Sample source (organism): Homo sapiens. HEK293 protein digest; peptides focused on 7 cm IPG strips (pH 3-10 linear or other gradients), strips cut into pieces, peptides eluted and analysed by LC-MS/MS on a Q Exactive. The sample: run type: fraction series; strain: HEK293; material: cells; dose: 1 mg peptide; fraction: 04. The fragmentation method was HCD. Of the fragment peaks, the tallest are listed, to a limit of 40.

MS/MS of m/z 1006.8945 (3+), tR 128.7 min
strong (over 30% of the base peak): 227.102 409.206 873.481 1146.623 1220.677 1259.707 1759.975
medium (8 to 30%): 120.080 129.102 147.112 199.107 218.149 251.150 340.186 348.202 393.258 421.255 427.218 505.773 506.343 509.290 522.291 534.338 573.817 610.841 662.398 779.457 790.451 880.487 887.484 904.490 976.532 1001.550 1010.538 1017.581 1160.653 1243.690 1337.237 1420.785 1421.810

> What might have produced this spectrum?
GLLHLQQNIEIPEISLPIHPMITNVAK
Reliability: 99%

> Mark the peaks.
129.102 [y1-H2O]; 147.112 [y1]; 199.107 [internal PE-CO]; 218.149 [y2]; 227.102 [internal PE]; 251.150 [internal LH]; 340.186 [internal EIP]; 348.202 [internal PIH]; 393.258 [a4]; 421.255 [b4]; 427.218 [internal PEIS]; 505.773 [y9++]; 506.343 [a5]; 509.290 [b9++]; 534.338 [b5]; 573.817 [b10++]; 610.841 [y11++]; 662.398 [b6]; 790.451 [b7]; 873.481 [y8]; 880.487 [y16++]; 904.490 [b8]; 1001.550 [y18++]; 1010.538 [y9]; 1017.581 [b9]; 1146.623 [b10]; 1220.677 [y11]; 1259.707 [b11]; 1420.785 [y13]; 1759.975 [y16]

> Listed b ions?
b4, b5, b6, b7, b8, b9, b10 and b11.

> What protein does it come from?
Cytoplasmic dynein 1 heavy chain 1 (DYNC1H1, Q14204), residues 192 to 218.

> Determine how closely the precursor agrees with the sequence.
The expected m/z is 1006.8985, making the error -3.9 ppm.

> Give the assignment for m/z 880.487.
It is y16++ at m/z 880.487: the last 16 residues (PEISLPIHPMITNVAK), charge 2+.